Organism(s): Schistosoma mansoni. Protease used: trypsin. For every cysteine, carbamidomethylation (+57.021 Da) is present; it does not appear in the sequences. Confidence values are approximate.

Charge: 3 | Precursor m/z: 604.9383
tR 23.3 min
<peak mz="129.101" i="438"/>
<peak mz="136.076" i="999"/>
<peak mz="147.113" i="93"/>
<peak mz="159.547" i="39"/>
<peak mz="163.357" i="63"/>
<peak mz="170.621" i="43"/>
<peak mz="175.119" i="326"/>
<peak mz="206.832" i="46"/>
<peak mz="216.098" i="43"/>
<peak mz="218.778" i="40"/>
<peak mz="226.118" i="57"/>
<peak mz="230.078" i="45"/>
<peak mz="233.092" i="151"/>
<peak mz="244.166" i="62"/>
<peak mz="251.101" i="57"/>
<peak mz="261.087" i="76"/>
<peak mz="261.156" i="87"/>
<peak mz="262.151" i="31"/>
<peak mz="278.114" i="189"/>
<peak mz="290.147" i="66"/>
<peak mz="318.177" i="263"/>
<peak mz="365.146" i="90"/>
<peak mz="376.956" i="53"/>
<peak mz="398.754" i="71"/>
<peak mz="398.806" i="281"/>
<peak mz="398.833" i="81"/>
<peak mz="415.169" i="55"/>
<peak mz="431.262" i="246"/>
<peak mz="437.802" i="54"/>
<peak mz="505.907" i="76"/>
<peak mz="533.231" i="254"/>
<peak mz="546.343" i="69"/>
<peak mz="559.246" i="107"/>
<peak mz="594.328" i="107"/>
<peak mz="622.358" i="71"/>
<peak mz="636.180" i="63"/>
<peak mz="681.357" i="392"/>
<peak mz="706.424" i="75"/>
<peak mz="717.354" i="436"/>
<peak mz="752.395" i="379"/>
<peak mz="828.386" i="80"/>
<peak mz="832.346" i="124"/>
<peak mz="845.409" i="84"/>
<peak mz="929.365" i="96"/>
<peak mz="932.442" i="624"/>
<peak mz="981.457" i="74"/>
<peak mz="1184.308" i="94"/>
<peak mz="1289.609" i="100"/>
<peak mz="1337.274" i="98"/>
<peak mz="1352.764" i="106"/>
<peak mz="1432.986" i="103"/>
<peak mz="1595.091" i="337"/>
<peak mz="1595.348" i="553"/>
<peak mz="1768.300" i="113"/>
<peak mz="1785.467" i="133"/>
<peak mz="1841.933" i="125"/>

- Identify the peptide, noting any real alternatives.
  * KGGDNSTGDNDASYLGNK 99%

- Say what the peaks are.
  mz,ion
129.101,y1-H2O
136.076,imm Y
147.113,y1
226.118,b3-NH3
230.078,internal GGD
261.156,y2
318.177,y3
431.262,y4
559.246,b6
594.328,y5
681.357,y6
752.395,y7
832.346,b9
929.365,b10-NH3
981.457,y9

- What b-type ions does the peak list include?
  b6 and b9.

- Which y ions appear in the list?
  y1, y2, y3, y4, y5, y6, y7 and y9.